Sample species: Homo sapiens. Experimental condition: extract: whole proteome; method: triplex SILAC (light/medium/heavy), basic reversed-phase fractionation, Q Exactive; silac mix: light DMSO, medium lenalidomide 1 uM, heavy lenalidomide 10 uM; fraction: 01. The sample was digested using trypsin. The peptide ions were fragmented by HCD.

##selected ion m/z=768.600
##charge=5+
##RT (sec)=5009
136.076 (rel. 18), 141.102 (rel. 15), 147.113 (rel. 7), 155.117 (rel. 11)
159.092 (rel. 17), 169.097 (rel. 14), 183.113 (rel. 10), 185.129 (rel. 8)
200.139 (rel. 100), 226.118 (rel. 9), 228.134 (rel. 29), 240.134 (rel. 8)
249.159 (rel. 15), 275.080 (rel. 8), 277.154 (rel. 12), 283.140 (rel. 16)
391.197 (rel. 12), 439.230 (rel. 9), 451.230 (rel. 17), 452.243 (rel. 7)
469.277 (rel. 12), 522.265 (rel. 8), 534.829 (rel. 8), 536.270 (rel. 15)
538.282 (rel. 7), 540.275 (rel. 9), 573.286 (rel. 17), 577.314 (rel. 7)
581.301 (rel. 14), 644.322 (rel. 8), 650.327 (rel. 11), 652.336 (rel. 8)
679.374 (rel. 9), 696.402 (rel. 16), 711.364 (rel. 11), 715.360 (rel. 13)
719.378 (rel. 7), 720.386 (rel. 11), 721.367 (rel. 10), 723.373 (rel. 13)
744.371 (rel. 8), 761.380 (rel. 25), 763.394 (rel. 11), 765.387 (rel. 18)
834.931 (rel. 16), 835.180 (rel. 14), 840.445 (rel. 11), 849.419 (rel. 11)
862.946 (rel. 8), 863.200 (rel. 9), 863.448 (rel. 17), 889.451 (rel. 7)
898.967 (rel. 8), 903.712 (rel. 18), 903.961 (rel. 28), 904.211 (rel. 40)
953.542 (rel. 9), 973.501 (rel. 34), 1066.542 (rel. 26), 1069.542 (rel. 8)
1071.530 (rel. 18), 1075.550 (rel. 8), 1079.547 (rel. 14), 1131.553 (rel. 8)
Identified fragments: y1 +K = 147.113, y10++ = 534.829, y18++ = 973.501, y19++ +W = 1066.542, y19+++ = 711.364, b2 +NI = 228.134, b3 +Y = 391.197, b12-H2O++ = 652.336, a2 = 200.139, Imm-Y = 136.076, Imm-W = 159.092
Proposed sequence: NIYLMDTSGKVVTATLWGEDADKFDGSRQPVLAIK
Probability: 0.60
Alternatives: anything else [0.40]